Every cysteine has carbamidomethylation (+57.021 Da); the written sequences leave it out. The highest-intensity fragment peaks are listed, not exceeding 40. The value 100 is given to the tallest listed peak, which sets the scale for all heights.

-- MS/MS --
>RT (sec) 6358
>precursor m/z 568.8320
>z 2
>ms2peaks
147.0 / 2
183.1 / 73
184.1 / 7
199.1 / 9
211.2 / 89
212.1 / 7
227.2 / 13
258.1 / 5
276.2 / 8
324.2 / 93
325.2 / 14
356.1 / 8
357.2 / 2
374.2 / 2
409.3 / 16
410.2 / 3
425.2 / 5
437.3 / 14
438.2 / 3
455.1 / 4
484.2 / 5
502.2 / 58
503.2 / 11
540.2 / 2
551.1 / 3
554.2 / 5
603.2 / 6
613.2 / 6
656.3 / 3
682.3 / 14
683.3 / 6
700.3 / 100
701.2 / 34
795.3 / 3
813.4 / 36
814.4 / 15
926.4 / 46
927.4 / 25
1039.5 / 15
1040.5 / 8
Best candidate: PLLLPTPEEK (almost certain, 99%)
Mass error: +0.5 ppm
Bond coverage: 8 of 9
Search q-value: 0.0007
Organism: Homo sapiens
Residues whose order the peaks leave open: P7-E8
Interpreted peaks: 147.0 y_1+, 183.1 a_2+, 211.2 b_2+, 258.1 y_2-H2O+, 276.2 y_2+, 324.2 b_3+, 409.3 a_4+, 437.3 b_4+, 438.2 b_4+ isotope, 484.2 y_4-H2O+, 502.2 y_4+, 503.2 y_4+ isotope, 603.2 y_5+, 682.3 y_6-H2O+, 700.3 y_6+, 701.2 y_6+ isotope, 813.4 y_7+, 814.4 y_7+ isotope, 926.4 y_8+, 927.4 y_8+ isotope, 1039.5 y_9+, 1040.5 y_9+ isotope

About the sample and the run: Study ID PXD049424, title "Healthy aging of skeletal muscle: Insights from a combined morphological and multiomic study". The sample analysed here came from Homo sapiens. Experimental condition: material: skeletal muscle biopsy; clinical group: healthy (no neuromuscular disorder); extract: whole tissue protein lysate, tryptic digest. The digest was prepared with trypsin. MS instrument: Orbitrap Fusion Lumos | fragmentation: HCD. Low-resolution MS/MS; allow 0.5 m/z on fragment masses.